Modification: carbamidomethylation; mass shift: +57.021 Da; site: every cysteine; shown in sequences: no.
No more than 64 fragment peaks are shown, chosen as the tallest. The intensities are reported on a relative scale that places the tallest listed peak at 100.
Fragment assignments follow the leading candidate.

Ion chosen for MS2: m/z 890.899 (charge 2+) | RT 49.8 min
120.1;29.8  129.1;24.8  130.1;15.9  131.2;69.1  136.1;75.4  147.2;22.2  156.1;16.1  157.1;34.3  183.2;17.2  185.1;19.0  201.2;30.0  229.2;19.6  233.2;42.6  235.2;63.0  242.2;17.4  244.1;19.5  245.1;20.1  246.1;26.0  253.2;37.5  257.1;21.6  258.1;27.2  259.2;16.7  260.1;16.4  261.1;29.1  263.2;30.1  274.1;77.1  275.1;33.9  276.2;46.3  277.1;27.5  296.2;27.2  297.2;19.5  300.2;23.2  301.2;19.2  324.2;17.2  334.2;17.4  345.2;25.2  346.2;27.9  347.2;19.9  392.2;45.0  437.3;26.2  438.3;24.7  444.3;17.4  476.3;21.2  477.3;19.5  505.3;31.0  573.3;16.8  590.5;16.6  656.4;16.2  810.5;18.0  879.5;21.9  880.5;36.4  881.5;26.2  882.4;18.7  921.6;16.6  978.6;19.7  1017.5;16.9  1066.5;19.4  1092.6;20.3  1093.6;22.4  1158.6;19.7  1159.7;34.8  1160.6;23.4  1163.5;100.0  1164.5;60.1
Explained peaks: 147.2 y1 +K | 880.5 y7 | 1066.5 y9 +AD | 1163.5 y10 +P | 261.1 b2 +IF | 505.3 b4 +ED | 129.1 y1-18 | 245.1 y2-17 | 233.2 a2 | 590.5 a5 | 244.1 y2-18 or b2-17 | 573.3 y5-18 or y10-18^2 | 120.1 imm F | 881.5 y7+i | 1164.5 y10+i
Match: IFEDLPADECTIDDK [strong]
Molecular formula: C76H117N17O30S | Calculated monoisotopic mass: 1779.7873 Da | Bond coverage: 6 of 14 | Protein: MACPF domain-containing protein (A0A913YH92) | Position in protein: 64-78 | Species: Exaiptasia diaphana | Measured neutral mass: 1779.783 Da

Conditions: The analysed material came from Exaiptasia diaphana. Sample conditions: material: host tissue fraction (symbionts removed). The sample was digested using trypsin. The measurements used Orbitrap Fusion Lumos as the mass spectrometer and HCD for fragmentation. Low-resolution MS/MS; allow 0.5 m/z on fragment masses.